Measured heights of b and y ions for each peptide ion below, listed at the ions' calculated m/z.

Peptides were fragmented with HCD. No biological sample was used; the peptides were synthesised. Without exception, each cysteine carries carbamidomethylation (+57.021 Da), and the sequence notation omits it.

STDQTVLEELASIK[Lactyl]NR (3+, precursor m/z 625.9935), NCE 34
  moz:175.119 | y:21 | annotation:y1
  moz:189.087 | y:7 | annotation:b2
  moz:289.162 | y:16 | annotation:y2
  moz:301.685 | y:5 | annotation:y4++
  moz:432.173 | y:4 | annotation:b4
  moz:489.278 | y:55 | annotation:y3
  moz:533.220 | y:6 | annotation:b5
  moz:602.362 | y:29 | annotation:y4
  moz:632.289 | y:8 | annotation:b6
  moz:689.394 | y:99 | annotation:y5
  moz:745.373 | y:8 | annotation:b7
  moz:760.431 | y:100 | annotation:y6
  moz:873.515 | y:17 | annotation:y7
  moz:874.415 | y:3 | annotation:b8
  moz:1002.558 | y:11 | annotation:y8
  moz:1003.458 | y:14 | annotation:b9
  moz:1131.600 | y:7 | annotation:y9

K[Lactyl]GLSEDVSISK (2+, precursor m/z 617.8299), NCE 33
  moz:147.113 | y:22 | annotation:y1
  moz:234.145 | y:54 | annotation:y2
  moz:258.145 | y:93 | annotation:b2
  moz:347.229 | y:18 | annotation:y3
  moz:371.229 | y:78 | annotation:b3
  moz:434.261 | y:43 | annotation:y4
  moz:444.719 | y:1 | annotation:b8++
  moz:458.261 | y:7 | annotation:b4
  moz:533.329 | y:26 | annotation:y5
  moz:587.304 | y:4 | annotation:b5
  moz:648.356 | y:23 | annotation:y6
  moz:702.330 | y:9 | annotation:b6
  moz:777.399 | y:27 | annotation:y7
  moz:801.399 | y:5 | annotation:b7
  moz:864.431 | y:100 | annotation:y8
  moz:888.431 | y:6 | annotation:b8
  moz:977.515 | y:53 | annotation:y9
  moz:1034.536 | y:85 | annotation:y10

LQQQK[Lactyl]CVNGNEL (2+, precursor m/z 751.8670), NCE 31
  moz:132.102 | y:21 | annotation:y1
  moz:242.150 | y:100 | annotation:b2
  moz:261.145 | y:16 | annotation:y2
  moz:370.208 | y:38 | annotation:b3
  moz:375.187 | y:20 | annotation:y3
  moz:429.711 | y:6 | annotation:b6++
  moz:432.209 | y:10 | annotation:y4
  moz:498.267 | y:32 | annotation:b4
  moz:546.252 | y:10 | annotation:y5
  moz:564.777 | y:2 | annotation:b9++
  moz:645.320 | y:6 | annotation:y6
  moz:698.383 | y:42 | annotation:b5
  moz:957.482 | y:2 | annotation:b7
  moz:1071.525 | y:2 | annotation:b8
  moz:1128.547 | y:9 | annotation:b9
  moz:1133.526 | y:2 | annotation:y9

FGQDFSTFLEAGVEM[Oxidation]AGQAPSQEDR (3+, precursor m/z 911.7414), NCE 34
  moz:175.119 | y:19 | annotation:y1
  moz:205.097 | y:2 | annotation:b2
  moz:290.146 | y:9 | annotation:y2
  moz:333.156 | y:5 | annotation:b3
  moz:366.170 | y:11 | annotation:y6++
  moz:401.688 | y:3 | annotation:y7++
  moz:419.188 | y:4 | annotation:y3
  moz:448.183 | y:8 | annotation:b4
  moz:547.247 | y:6 | annotation:y4
  moz:595.251 | y:6 | annotation:b5
  moz:634.279 | y:8 | annotation:y5
  moz:682.283 | y:2 | annotation:b6
  moz:731.332 | y:100 | annotation:y6
  moz:783.331 | y:2 | annotation:b7
  moz:802.369 | y:39 | annotation:y7
  moz:930.428 | y:14 | annotation:y8
  moz:987.449 | y:46 | annotation:y9
  moz:1043.483 | y:3 | annotation:b9
  moz:1058.486 | y:23 | annotation:y10
  moz:1143.521 | y:3 | annotation:y21++
  moz:1172.526 | y:4 | annotation:b10
  moz:1205.521 | y:5 | annotation:y11
  moz:1300.584 | y:5 | annotation:b12
  moz:1334.564 | y:6 | annotation:y12
  moz:1490.654 | y:1 | annotation:y14

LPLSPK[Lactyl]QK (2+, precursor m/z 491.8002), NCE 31
  moz:147.113 | y:19 | annotation:y1
  moz:211.144 | y:54 | annotation:b2
  moz:275.171 | y:7 | annotation:y2
  moz:286.674 | y:1 | annotation:y4++
  moz:324.228 | y:4 | annotation:b3
  moz:330.190 | y:3 | annotation:y5++
  moz:411.260 | y:4 | annotation:b4
  moz:435.258 | y:100 | annotation:y7++
  moz:475.287 | y:3 | annotation:y3
  moz:572.340 | y:41 | annotation:y4
  moz:659.372 | y:58 | annotation:y5
  moz:772.456 | y:57 | annotation:y6
  moz:869.509 | y:22 | annotation:y7

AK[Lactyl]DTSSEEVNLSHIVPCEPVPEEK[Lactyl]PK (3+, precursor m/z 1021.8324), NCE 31
  moz:147.113 | y:10 | annotation:y1
  moz:244.166 | y:23 | annotation:y2
  moz:272.160 | y:100 | annotation:b2
  moz:387.187 | y:26 | annotation:b3
  moz:400.213 | y:12 | annotation:y6++
  moz:444.282 | y:8 | annotation:y3
  moz:488.235 | y:29 | annotation:b4
  moz:498.274 | y:6 | annotation:y8++
  moz:573.324 | y:7 | annotation:y4
  moz:667.310 | y:13 | annotation:b12++
  moz:702.367 | y:2 | annotation:y5
  moz:735.839 | y:8 | annotation:b13++
  moz:740.871 | y:2 | annotation:y12++
  moz:791.342 | y:11 | annotation:b7
  moz:792.381 | y:11 | annotation:b14++
  moz:799.420 | y:51 | annotation:y6
  moz:865.943 | y:10 | annotation:y14++
  moz:909.459 | y:10 | annotation:y15++
  moz:920.384 | y:2 | annotation:b8
  moz:995.541 | y:29 | annotation:y8
  moz:1124.583 | y:7 | annotation:y9
  moz:1133.039 | y:11 | annotation:b20++
  moz:1137.078 | y:7 | annotation:y19++
  moz:1246.087 | y:11 | annotation:b22++
  moz:1246.580 | y:6 | annotation:b11
  moz:1459.192 | y:9 | annotation:b25++
  moz:1470.671 | y:5 | annotation:b13
  moz:1583.755 | y:7 | annotation:b14
  moz:1593.819 | y:2 | annotation:y13
  moz:1682.823 | y:13 | annotation:b15

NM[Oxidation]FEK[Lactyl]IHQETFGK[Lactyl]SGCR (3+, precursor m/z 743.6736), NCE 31
  moz:175.119 | y:27 | annotation:y1
  moz:262.086 | y:100 | annotation:b2
  moz:368.674 | y:7 | annotation:y6++
  moz:392.171 | y:5 | annotation:y3
  moz:409.154 | y:7 | annotation:b3
  moz:426.202 | y:1 | annotation:b6++
  moz:479.203 | y:2 | annotation:y4
  moz:538.197 | y:7 | annotation:b4
  moz:673.806 | y:3 | annotation:b10++
  moz:689.812 | y:5 | annotation:y11++
  moz:736.341 | y:20 | annotation:y6
  moz:746.354 | y:3 | annotation:y12++
  moz:851.397 | y:1 | annotation:b6
  moz:875.909 | y:1 | annotation:b13++
  moz:919.425 | y:2 | annotation:b14++
  moz:984.457 | y:4 | annotation:y8
  moz:988.456 | y:1 | annotation:b7
  moz:1057.985 | y:1 | annotation:y16++
  moz:1493.673 | y:2 | annotation:b11

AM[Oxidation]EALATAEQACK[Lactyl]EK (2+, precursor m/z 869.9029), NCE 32
  moz:147.113 | y:14 | annotation:y1
  moz:219.080 | y:9 | annotation:b2
  moz:276.155 | y:10 | annotation:y2
  moz:348.122 | y:100 | annotation:b3
  moz:419.159 | y:75 | annotation:b4
  moz:476.271 | y:5 | annotation:y3
  moz:532.244 | y:41 | annotation:b5
  moz:603.281 | y:35 | annotation:b6
  moz:636.302 | y:14 | annotation:y4
  moz:704.328 | y:11 | annotation:b7
  moz:707.339 | y:3 | annotation:y5
  moz:796.850 | y:3 | annotation:b14++

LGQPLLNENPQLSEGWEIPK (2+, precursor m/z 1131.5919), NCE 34
  moz:147.113 | y:23 | annotation:y1
  moz:171.113 | y:13 | annotation:b2
  moz:244.166 | y:100 | annotation:y2
  moz:299.171 | y:32 | annotation:b3
  moz:357.250 | y:16 | annotation:y3
  moz:396.224 | y:12 | annotation:b4
  moz:509.308 | y:17 | annotation:b5
  moz:622.392 | y:11 | annotation:b6
  moz:672.372 | y:6 | annotation:y5
  moz:729.393 | y:30 | annotation:y6
  moz:858.436 | y:9 | annotation:y7
  moz:865.478 | y:8 | annotation:b8
  moz:945.468 | y:27 | annotation:y8
  moz:1058.552 | y:20 | annotation:y9
  moz:1283.663 | y:72 | annotation:y11
  moz:1397.706 | y:21 | annotation:y12
  moz:1640.792 | y:24 | annotation:y14

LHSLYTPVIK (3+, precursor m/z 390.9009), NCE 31
  moz:147.113 | y:41 | annotation:y1
  moz:180.136 | y:1 | annotation:y3++
  moz:228.663 | y:50 | annotation:y4++
  moz:251.150 | y:33 | annotation:b2
  moz:260.197 | y:46 | annotation:y2
  moz:279.186 | y:3 | annotation:y5++
  moz:307.668 | y:1 | annotation:b5++
  moz:338.182 | y:17 | annotation:b3
  moz:358.192 | y:5 | annotation:b6++
  moz:359.265 | y:16 | annotation:y3
  moz:451.266 | y:28 | annotation:b4
  moz:456.318 | y:100 | annotation:y4
  moz:512.795 | y:1 | annotation:b9++
  moz:557.366 | y:17 | annotation:y5
  moz:614.330 | y:27 | annotation:b5
  moz:715.377 | y:10 | annotation:b6

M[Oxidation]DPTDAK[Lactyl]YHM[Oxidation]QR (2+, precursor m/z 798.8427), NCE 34
  moz:175.119 | y:22 | annotation:y1
  moz:263.070 | y:26 | annotation:b2
  moz:303.178 | y:21 | annotation:y2
  moz:450.213 | y:27 | annotation:y3
  moz:511.248 | y:17 | annotation:y7++
  moz:587.272 | y:39 | annotation:y4
  moz:647.234 | y:20 | annotation:b6
  moz:667.812 | y:100 | annotation:y10++
  moz:750.335 | y:56 | annotation:y5
  moz:950.451 | y:23 | annotation:y6
  moz:1021.488 | y:35 | annotation:y7
  moz:1136.515 | y:29 | annotation:y8
  moz:1334.616 | y:27 | annotation:y10

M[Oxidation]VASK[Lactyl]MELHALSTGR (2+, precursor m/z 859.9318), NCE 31
  moz:175.119 | y:100 | annotation:y1
  moz:232.140 | y:13 | annotation:y2
  moz:247.111 | y:38 | annotation:b2
  moz:318.148 | y:47 | annotation:b3
  moz:371.204 | y:21 | annotation:y7++
  moz:420.220 | y:52 | annotation:y4
  moz:433.193 | y:7 | annotation:b7++
  moz:533.304 | y:33 | annotation:y5
  moz:557.787 | y:4 | annotation:y10++
  moz:604.341 | y:55 | annotation:y6
  moz:605.296 | y:5 | annotation:b5
  moz:657.845 | y:6 | annotation:y11++
  moz:701.361 | y:25 | annotation:y12++
  moz:736.337 | y:12 | annotation:b6
  moz:736.880 | y:20 | annotation:y13++
  moz:741.400 | y:96 | annotation:y7
  moz:854.484 | y:30 | annotation:y8
  moz:865.379 | y:5 | annotation:b7
  moz:983.527 | y:43 | annotation:y9
  moz:1114.567 | y:64 | annotation:y10
  moz:1115.522 | y:4 | annotation:b9
  moz:1186.559 | y:9 | annotation:b10
  moz:1314.683 | y:20 | annotation:y11
  moz:1401.715 | y:28 | annotation:y12
  moz:1472.753 | y:45 | annotation:y13
  moz:1571.821 | y:2 | annotation:y14

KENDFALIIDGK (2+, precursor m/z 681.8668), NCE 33
  moz:147.113 | y:100 | annotation:y1
  moz:204.134 | y:83 | annotation:y2
  moz:258.145 | y:11 | annotation:b2
  moz:319.161 | y:27 | annotation:y3
  moz:432.245 | y:12 | annotation:y4
  moz:931.488 | y:48 | annotation:b8
  moz:1044.572 | y:9 | annotation:b9
  moz:1159.599 | y:74 | annotation:b10
  moz:1216.621 | y:11 | annotation:b11
  moz:1234.631 | y:8 | annotation:y11

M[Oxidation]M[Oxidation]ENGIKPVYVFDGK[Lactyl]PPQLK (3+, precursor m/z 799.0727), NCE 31
  moz:147.113 | y:23 | annotation:y1
  moz:260.197 | y:2 | annotation:y2
  moz:291.684 | y:6 | annotation:y5++
  moz:295.078 | y:13 | annotation:b2
  moz:388.255 | y:2 | annotation:y3
  moz:391.742 | y:3 | annotation:y6++
  moz:424.121 | y:2 | annotation:b3
  moz:485.308 | y:11 | annotation:y4
  moz:516.746 | y:5 | annotation:b9++
  moz:538.164 | y:3 | annotation:b4
  moz:551.301 | y:1 | annotation:y9++
  moz:582.361 | y:100 | annotation:y5
  moz:595.185 | y:5 | annotation:b5
  moz:598.278 | y:2 | annotation:b10++
  moz:647.812 | y:2 | annotation:b11++
  moz:708.269 | y:14 | annotation:b6
  moz:721.346 | y:1 | annotation:b12++
  moz:731.901 | y:2 | annotation:y12++
  moz:780.427 | y:4 | annotation:y13++
  moz:782.477 | y:14 | annotation:y6
  moz:836.364 | y:1 | annotation:b7
  moz:839.499 | y:18 | annotation:y7
  moz:907.429 | y:2 | annotation:b15++
  moz:954.525 | y:20 | annotation:y8
  moz:986.549 | y:2 | annotation:y17++
  moz:1004.481 | y:3 | annotation:b17++
  moz:1032.485 | y:2 | annotation:b9
  moz:1101.594 | y:24 | annotation:y9
  moz:1124.588 | y:3 | annotation:y19++
  moz:1195.549 | y:9 | annotation:b10
  moz:1200.662 | y:20 | annotation:y10
  moz:1363.726 | y:4 | annotation:y11
  moz:1559.847 | y:1 | annotation:y13
  moz:1687.942 | y:3 | annotation:y14